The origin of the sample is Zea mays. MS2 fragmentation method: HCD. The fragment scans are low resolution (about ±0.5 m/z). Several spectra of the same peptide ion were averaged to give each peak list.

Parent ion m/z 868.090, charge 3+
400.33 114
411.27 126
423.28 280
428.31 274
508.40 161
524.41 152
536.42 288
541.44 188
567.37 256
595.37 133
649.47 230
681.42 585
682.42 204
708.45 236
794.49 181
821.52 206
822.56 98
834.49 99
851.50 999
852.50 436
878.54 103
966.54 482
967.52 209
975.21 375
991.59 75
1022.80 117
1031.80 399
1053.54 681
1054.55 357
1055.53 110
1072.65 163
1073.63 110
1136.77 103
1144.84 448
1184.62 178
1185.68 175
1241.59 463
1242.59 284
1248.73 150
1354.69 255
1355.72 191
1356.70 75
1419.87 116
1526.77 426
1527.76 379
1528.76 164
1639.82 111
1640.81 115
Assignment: TNVLLLGDHIGDLGMSDGLNYDNR, probability 99%
Modified residues: none
Backbone bonds with an ion: 15 of 23
Order taken from the database: T1-V3, G7-H9, G11-D12, Y21-R24
Peaks accounted for: 567.37: y4, 681.42: y5, 794.49: y6, 851.50: y7, 966.54: y8, 1053.54: y9, 1184.62: y10, 1241.59: y11, 1354.69: y12, 1526.77: y14, 1639.82: y15, 975.21: y18(2+), 1031.80: y19(2+), 1144.84: y21(2+), 428.31: b4, 541.44: b5, 1248.73: b12, 1022.80: y19-18(2+), 411.27: b4-17, 524.41: b5-17, 400.33: a4, 834.49: y7-17 or y23(3+), 682.42: y5 iso1, 852.50: y7 iso1, 967.52: y8 iso1, 1054.55: y9 iso1, 1242.59: y11 iso1, 1355.72: y12 iso1, 1527.76: y14 iso1, 1640.81: y15 iso1